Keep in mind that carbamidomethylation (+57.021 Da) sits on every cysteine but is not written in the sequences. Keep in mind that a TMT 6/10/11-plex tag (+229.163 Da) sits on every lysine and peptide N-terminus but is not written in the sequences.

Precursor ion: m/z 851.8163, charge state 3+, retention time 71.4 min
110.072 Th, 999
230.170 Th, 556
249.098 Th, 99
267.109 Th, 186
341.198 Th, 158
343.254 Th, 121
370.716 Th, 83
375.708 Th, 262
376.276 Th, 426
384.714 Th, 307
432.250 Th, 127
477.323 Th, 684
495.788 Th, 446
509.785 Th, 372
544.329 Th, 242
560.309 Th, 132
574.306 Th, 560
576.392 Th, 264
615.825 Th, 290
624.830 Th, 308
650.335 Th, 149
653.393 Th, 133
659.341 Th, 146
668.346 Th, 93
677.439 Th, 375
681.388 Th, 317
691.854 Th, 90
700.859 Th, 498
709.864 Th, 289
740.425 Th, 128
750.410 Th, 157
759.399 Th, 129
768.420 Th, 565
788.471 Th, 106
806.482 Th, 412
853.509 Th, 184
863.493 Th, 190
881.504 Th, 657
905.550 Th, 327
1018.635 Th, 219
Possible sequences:
#1 LSGGHSLHETSTVLVETVTK 99%
Modified residues: only the fixed ones
Calculated mass: 2552.4216 Da
Error: +2.2 ppm
Matched intensity: 88%
From protein: Filamin-C (FLNC, Q14315)
Residues: 2597-2616
Protein's organism: Homo sapiens
Measured neutral mass: 2552.427 Da
Order not shown by the fragments: S2-G4, T12-V13
Ions assigned:
110.072 Th, 999 = immonium H
230.170 Th, 556 = cleaved tag
249.098 Th, 99 = int(HE-H2O)
267.109 Th, 186 = int(HE)
341.198 Th, 158 = b5 2+
343.254 Th, 121 = b1
370.716 Th, 83 = unknown
375.708 Th, 262 = b6-H2O 2+
376.276 Th, 426 = y1
384.714 Th, 307 = b6 2+
432.250 Th, 127 = b7-H2O 2+
477.323 Th, 684 = y2
495.788 Th, 446 = unknown
509.785 Th, 372 = b8 2+
544.329 Th, 242 = b4
560.309 Th, 132 = unknown
574.306 Th, 560 = b9 2+
576.392 Th, 264 = y3
615.825 Th, 290 = b10-H2O 2+
624.830 Th, 308 = b10 2+
650.335 Th, 149 = unknown
653.393 Th, 133 = y10 2+
659.341 Th, 146 = b11-H2O 2+
668.346 Th, 93 = b11 2+
677.439 Th, 375 = y4
681.388 Th, 317 = b5
691.854 Th, 90 = unknown
700.859 Th, 498 = unknown
709.864 Th, 289 = b12-H2O 2+
740.425 Th, 128 = a6
750.410 Th, 157 = b6-H2O
759.399 Th, 129 = b13-H2O 2+
768.420 Th, 565 = b6
788.471 Th, 106 = y5-H2O
806.482 Th, 412 = y5
853.509 Th, 184 = a7
863.493 Th, 190 = b7-H2O
881.504 Th, 657 = b7
905.550 Th, 327 = y6
1018.635 Th, 219 = y7

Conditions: The biological source of the sample is Homo sapiens. Conditions of this sample: run type: fraction series; material: cells; fraction: 8. For digestion, trypsin was used. Fragment spectra were generated by HCD and measured on Q Exactive HF.